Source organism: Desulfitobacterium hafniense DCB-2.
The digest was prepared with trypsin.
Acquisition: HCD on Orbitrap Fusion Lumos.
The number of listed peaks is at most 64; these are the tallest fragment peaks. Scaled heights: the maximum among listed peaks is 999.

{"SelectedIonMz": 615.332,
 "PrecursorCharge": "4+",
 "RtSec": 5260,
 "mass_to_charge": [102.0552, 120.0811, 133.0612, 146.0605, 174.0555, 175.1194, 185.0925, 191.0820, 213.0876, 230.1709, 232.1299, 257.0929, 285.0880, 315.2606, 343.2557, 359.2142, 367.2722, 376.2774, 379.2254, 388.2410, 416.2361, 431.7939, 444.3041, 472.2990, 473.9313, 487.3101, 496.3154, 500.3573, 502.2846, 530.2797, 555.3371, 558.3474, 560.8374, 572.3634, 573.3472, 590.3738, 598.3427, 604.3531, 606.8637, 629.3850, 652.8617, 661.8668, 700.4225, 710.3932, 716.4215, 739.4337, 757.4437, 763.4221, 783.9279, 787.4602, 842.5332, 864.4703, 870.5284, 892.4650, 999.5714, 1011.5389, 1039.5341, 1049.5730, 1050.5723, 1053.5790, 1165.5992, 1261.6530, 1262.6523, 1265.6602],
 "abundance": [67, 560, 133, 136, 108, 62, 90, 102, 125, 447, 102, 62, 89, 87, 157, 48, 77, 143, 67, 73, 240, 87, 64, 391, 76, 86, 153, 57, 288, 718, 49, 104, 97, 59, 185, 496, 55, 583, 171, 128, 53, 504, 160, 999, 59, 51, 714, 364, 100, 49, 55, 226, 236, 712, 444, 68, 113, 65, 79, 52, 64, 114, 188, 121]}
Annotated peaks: {"y1": 376.2774, "y2(2+)": 367.2722, "y3(2+)": 431.7939, "y4(2+)": 496.3154, "y5(2+)": 560.8374, "y6(2+)": 604.3531, "y7(2+)": 661.8668, "y8(2+)": 710.3932, "y8(3+)": 473.9313, "y9(2+)": 783.9279, "b1": 343.2557, "b2": 472.2990, "b3": 573.3472, "b4": 763.4221, "b5": 892.4650, "b6": 1039.5341, "y4-H2O(2+)": 487.3101, "y7-H2O(2+)": 652.8617, "b3-H2O": 555.3371, "a1": 315.2606, "a2": 444.3041, "a5": 864.4703, "a6": 1011.5389, "internal-PD-CO": 185.0925, "internal-PD": 213.0876, "immonium E": 102.0552, "immonium F": 120.0811, "tag ion": 230.1709}
Assignment: [TMT6plex]-IETW[Trp->Kynurenin]EFPDSEEEK[TMT6plex]K[TMT6plex]
Match probability: 90%
Mods: a TMT 6/10/11-plex tag on the N-terminus, oxidation to kynurenine on W4, a TMT 6/10/11-plex tag on K13 and a TMT 6/10/11-plex tag on K14
Formula: C102[13C]12H175N20[15N]3O36
Calculated mass: 2457.2884 Da
Source protein: Oxidoreductase domain protein (Dhaf_4503, B8FWK6)
Protein positions: 264-277
Taxon: Desulfitobacterium hafniense